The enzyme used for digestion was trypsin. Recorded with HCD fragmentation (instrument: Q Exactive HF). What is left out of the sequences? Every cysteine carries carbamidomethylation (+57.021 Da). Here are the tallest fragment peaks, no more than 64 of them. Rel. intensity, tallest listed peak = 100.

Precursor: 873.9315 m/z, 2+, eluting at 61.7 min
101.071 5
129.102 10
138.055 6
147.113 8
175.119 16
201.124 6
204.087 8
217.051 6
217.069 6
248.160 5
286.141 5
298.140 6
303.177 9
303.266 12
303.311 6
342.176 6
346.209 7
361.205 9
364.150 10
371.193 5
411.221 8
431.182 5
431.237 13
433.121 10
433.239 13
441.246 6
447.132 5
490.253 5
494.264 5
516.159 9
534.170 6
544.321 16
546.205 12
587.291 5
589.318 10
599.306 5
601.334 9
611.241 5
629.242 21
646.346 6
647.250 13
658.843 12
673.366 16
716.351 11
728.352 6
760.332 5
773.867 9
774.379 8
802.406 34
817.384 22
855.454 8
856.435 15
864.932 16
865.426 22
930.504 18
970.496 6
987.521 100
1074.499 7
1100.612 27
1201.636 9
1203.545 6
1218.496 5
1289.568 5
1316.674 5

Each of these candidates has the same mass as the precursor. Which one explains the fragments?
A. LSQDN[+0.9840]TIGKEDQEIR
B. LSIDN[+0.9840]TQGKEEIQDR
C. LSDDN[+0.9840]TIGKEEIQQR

C - LSDDN[+0.9840]TIGKEEIQQR.

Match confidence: very strong, 99%
Explained peaks: 101.071 imm(Q); 175.119 y1; 201.124 b2; 298.140 b3-H2O; 303.177 y2; 371.193 internal EIQ; 431.182 b4; 431.237 y3; 433.121 internal SDDN[+0.9840]; 494.264 y8++; 544.321 y4; 546.205 b5; 601.334 y10++; 629.242 b6-H2O; 647.250 b6; 658.843 y11++; 673.366 y5; 716.351 y12++; 760.332 b7; 773.867 y13++; 802.406 y6; 817.384 y14++; 864.932 p-H2O++; 865.426 p-NH3++; 930.504 y7; 970.496 y8-NH3; 987.521 y8; 1074.499 b10; 1100.612 y9; 1201.636 y10; 1203.545 b11; 1316.674 y11